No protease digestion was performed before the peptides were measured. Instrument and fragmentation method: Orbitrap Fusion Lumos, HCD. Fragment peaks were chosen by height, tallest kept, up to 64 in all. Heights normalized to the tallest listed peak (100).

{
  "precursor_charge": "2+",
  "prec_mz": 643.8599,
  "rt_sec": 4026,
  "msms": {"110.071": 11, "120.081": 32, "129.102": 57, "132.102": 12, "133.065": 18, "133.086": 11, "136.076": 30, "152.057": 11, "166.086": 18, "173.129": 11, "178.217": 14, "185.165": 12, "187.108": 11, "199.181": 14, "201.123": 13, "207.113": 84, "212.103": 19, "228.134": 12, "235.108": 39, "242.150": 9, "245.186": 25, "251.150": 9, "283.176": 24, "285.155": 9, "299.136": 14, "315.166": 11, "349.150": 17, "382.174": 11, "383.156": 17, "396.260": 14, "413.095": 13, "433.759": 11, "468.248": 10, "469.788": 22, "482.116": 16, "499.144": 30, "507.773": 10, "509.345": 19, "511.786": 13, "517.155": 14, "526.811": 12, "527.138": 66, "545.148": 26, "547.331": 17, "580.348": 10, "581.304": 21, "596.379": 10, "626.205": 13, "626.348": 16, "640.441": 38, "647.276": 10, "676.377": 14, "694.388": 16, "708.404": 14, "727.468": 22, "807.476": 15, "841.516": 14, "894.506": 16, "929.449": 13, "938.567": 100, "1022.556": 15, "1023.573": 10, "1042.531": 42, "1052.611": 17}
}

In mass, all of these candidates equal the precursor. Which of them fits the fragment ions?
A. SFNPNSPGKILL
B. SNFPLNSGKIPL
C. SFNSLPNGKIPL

Best fit: A
b and y ions with a match: 14 for A, 5 for B and 7 for C.

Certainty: high
Assigned peaks: 938.567 is y9, 207.113 is a2, 1042.531 is b10, 235.108 is b2, 640.441 is y6, 120.081 is immonium F, 245.186 is y2, 283.176 is PGK internal, 727.468 is y7, 469.788 is y9++, 581.304 is PNSPGK internal, 509.345 is PGKIL internal, 349.150 is b3, 1052.611 is y10, 841.516 is y8, 396.260 is PGKI internal, 299.136 is PNS internal, 929.449 is b9, 526.811 is y10++, 132.102 is y1, 647.276 is b6